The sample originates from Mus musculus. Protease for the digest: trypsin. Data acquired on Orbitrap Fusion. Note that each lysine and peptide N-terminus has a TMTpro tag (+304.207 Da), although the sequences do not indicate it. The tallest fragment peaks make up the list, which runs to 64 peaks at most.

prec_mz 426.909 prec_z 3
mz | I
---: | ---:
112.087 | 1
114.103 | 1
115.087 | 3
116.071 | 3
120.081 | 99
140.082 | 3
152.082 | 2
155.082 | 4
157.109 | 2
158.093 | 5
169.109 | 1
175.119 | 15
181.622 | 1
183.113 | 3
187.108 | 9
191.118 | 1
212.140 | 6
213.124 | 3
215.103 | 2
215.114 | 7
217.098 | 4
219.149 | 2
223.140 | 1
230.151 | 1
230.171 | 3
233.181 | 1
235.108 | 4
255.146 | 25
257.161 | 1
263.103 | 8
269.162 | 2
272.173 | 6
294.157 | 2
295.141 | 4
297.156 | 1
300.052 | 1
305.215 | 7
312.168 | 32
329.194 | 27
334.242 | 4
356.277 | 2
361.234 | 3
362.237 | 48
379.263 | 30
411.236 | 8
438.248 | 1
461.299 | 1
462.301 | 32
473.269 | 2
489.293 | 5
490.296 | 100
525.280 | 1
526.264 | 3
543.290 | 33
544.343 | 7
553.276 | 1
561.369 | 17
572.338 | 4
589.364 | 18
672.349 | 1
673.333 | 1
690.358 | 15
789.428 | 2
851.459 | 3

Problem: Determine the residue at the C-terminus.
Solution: R, arginine.

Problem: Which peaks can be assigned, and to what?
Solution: 175.119 [y1 +R]; 272.173 [y2 +P]; 329.194 [y3 +G]; 543.290 [y5 +DV]; 690.358 [y6 +F]; 789.428 [y7 +V]; 362.237 [b1 +G]; 490.296 [b2 +Q]; 589.364 [b3 +V]; 851.459 [b5 +FD]; 157.109 [y1-H2O]; 158.093 [y1-NH3]; 255.146 [y2-NH3]; 312.168 [y3-NH3]; 411.236 [y4-NH3]; 525.280 [y5-H2O]; 526.264 [y5-NH3]; 672.349 [y6-H2O]; 673.333 [y6-NH3]; 473.269 [b2-NH3]; 572.338 [b3-NH3]; 334.242 [a1]; 462.301 [a2]; 561.369 [a3]; 155.082 [int(GP)]; 187.108 [int(DV-CO)]; 215.103 [int(DV)]; 235.108 [int(FD-CO)]; 263.103 [int(FD)]; 112.087 [immonium R-NH3]; 120.081 [immonium F]; 305.215 [tag ion]

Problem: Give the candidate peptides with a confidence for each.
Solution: GQVFDVGPR 0.99

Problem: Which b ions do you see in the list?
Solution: b1, b2, b3 and b5.